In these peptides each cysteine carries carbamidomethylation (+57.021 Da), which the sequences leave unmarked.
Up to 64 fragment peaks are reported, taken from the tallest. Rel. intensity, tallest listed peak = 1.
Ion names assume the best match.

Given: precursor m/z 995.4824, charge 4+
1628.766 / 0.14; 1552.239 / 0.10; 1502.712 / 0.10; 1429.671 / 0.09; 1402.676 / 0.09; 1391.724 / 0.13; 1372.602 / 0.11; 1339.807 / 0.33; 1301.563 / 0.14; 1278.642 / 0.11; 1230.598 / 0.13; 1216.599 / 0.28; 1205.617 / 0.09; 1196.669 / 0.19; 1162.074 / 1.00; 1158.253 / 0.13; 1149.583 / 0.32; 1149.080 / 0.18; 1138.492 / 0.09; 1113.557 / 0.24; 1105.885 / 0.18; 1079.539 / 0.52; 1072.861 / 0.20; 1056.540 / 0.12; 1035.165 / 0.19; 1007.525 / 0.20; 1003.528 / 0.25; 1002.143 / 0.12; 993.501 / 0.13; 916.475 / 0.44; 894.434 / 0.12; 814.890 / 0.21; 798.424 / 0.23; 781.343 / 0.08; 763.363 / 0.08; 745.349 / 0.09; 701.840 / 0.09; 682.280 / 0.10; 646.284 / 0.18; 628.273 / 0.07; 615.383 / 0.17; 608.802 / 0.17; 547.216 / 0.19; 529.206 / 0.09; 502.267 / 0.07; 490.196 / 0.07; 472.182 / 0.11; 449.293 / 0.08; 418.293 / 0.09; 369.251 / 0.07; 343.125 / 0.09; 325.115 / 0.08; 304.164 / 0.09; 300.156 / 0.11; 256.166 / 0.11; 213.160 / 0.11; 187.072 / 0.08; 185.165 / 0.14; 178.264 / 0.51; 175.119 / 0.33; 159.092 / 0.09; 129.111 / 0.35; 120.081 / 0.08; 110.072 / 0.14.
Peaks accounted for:
ion	m/z
imm. H	110.072
imm. F	120.081
imm. W	159.092
y1	175.119
internal-VI-CO	185.165
b2	187.072
internal-VI	213.160
internal-GVV	256.166
y2	304.164
b4-H2O	343.125
internal-GVVI	369.251
b5-H2O	490.196
b6-H2O	547.216
y10(2+)	608.802
y5	615.383
b7-H2O	646.284
y11(2+)	701.840
b8-H2O	745.349
b8	763.363
y13(2+)	814.890
y8	916.475
y26(3+)	1002.143
y27(3+)	1035.165
y28(3+)	1072.861
y9	1079.539
y29(3+)	1105.885
y19(2+)	1113.557
y20(2+)	1162.074
b12	1205.617
y10	1216.599
y21(2+)	1230.598
y11	1402.676
y26(2+)	1502.712
y27(2+)	1552.239
y13	1628.766
Candidate: EGSSFGVVIVTEDQAHPPQVVSSPEWHYGEDVLVER 90%
PTMs: none
Molecular formula: C177H264N46O59
Bond coverage: 17 of 35
From protein: D-alanine--D-alanine ligase (ddlB, Q2K6C5)
Location: 140-175
Organism: Rhizobium etli
Precursor neutral mass: 3977.900 Da
Stretches of unproven order: E1-G2, S3-V7, T11-E12, D13-A15, P18-S23, P24-E25, G29-D31, V32-V34

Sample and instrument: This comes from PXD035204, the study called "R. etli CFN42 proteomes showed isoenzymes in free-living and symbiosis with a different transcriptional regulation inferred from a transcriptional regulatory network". Taxonomy: Rhizobium etli CFN 42. The sample: strain: CFN42; material: free-living cells; setting: free-living culture; time: 6 h growth; medium: minimal medium with ammonium chloride and succinate. The proteins underwent trypsin digestion. Peptides were fragmented with HCD and the spectra were recorded on LTQ.